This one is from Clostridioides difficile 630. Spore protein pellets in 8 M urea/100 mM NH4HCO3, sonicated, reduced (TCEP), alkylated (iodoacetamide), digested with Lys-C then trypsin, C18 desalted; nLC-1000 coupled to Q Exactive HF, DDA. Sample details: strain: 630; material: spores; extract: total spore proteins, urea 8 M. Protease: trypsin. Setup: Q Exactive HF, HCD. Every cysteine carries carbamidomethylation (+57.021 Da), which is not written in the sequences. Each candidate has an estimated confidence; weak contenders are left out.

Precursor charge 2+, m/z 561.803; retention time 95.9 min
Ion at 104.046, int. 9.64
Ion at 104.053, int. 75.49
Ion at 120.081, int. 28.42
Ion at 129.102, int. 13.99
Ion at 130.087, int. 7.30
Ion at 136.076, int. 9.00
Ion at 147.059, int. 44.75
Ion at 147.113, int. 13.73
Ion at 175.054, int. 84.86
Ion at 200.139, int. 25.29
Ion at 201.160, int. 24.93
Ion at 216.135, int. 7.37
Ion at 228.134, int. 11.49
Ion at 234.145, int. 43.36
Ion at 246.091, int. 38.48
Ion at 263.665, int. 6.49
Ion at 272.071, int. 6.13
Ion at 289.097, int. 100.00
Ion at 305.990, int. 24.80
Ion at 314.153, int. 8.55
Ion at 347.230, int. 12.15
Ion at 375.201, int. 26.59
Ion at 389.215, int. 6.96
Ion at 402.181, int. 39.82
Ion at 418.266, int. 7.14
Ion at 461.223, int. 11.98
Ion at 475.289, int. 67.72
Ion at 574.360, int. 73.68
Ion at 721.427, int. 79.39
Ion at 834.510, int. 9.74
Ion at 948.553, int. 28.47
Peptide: [+43.0058]-MNLFVGALSK
Confidence: very likely
Alternatives: nothing close
PTMs: carbamylation on the N-terminus
Chemical formula: C50H83N13O14S
Monoisotopic mass: 1121.5903 Da
Matched intensity: 85%
Organism: Clostridioides difficile
Order not fixed by the main ion series: none
Marked peaks: imm(M) at 104.053, imm(F) at 120.081, y1-H2O at 129.102, y1-NH3 at 130.087, a1 at 147.059, y1 at 147.113, b1 at 175.054, internal-NL-CO at 200.139, y2-H2O at 216.135, internal-NL at 228.134, y2 at 234.145, b2-NH3 at 272.071, b2 at 289.097, y3 at 347.230, internal-NLF at 375.201, b3 at 402.181, y4 at 418.266, y5 at 475.289, y6 at 574.360, y7 at 721.427, y8 at 834.510, y9 at 948.553